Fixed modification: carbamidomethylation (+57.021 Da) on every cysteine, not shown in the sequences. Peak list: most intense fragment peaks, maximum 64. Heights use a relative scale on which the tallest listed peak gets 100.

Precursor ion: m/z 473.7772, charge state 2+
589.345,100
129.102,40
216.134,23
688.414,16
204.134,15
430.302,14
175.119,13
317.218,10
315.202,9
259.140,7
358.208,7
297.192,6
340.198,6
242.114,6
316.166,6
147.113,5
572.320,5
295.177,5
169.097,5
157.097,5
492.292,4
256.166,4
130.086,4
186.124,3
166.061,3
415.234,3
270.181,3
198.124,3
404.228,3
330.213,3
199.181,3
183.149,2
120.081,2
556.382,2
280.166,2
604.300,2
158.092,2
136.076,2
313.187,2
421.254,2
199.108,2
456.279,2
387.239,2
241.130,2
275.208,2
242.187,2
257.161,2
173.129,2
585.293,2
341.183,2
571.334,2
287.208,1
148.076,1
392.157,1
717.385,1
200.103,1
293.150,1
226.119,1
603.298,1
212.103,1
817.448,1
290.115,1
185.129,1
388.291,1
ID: (+43.01)-SKVPAFVR
Confidence: 99%
Next best: nothing close
Mods: carbamylation on the N-terminus; Molecular formula: C43H71N13O11; Calculated monoisotopic mass: 945.5396 Da; Precursor error: +0.3 ppm; Bonds covered: 5 of 7; Organism: Homo sapiens; Observed mass: 945.540 Da; Order not shown by the fragments: S1-K2, F6-V7
Matched peaks:
m/z 120.08: immonium F
m/z 158.09: y1-NH3
m/z 169.10: PA internal
m/z 175.12: y1
m/z 241.13: b2-H2O
m/z 242.11: b2-NH3
m/z 257.16: y2-NH3
m/z 259.14: b2
m/z 295.18: y5²⁺
m/z 316.17: PAF internal
m/z 330.21: a3
m/z 340.20: b3-H2O
m/z 341.18: b3-NH3
m/z 358.21: b3
m/z 404.23: y3-NH3
m/z 415.23: VPAF internal
m/z 421.25: y3
m/z 492.29: y4
m/z 572.32: y5-NH3
m/z 589.35: y5
m/z 688.41: y6

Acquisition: Source species: Homo sapiens. Experimental condition: clinical group: histologically normal; time: adult; material: natural killer cells; extract: basic reversed-phase peptide fractionation; method: basic reversed-phase fractionation, LTQ Orbitrap Elite; fraction: 12. Protease: trypsin. Fragmentation by HCD.